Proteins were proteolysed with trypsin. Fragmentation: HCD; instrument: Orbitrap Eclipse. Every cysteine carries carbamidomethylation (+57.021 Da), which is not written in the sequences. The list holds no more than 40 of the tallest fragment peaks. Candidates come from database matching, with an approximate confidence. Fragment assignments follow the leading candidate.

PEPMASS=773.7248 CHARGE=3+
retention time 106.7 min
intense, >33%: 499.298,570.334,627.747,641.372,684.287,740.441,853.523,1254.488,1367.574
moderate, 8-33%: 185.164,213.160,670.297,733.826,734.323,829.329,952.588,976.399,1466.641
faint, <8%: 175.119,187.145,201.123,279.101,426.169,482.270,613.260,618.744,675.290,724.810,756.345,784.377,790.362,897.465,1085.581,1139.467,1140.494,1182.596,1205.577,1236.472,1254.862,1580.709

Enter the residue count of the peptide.
Peptide length = 21 residues.

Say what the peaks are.
y1 (175.119) | y4 (499.298) | y5 (570.334) | y6 (641.372) | y7 (740.441) | y8 (853.523) | y9 (952.588) | b6 (613.260) | b8 (829.329) | b9 (976.399) | b10 (1139.467) | b11 (1254.488) | b11 2+ (627.747) | b12 (1367.574) | b12 2+ (684.287) | b13 (1466.641) | b13 2+ (733.826) | b14 2+ (790.362) | y4-NH3 (482.270) | b11-H2O (1236.472) | b11-H2O 2+ (618.744) | b12-H2O 2+ (675.290) | IV-CO internal (185.164) | IV internal (213.160) | FYD internal (426.169) | b13 2+ M+1 (734.323)

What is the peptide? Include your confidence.
TGSETHSEFYDIVLVAAPLNR
Match confidence: 99%

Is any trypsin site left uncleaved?
No.

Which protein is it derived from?
Prenylcysteine oxidase 1 (Pcyox1, G3HXK8), residues 299 to 319.

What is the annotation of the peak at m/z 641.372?
The peak at m/z 641.372 comes from y6, that is, the last 6 residues (AAPLNR), charge 1+.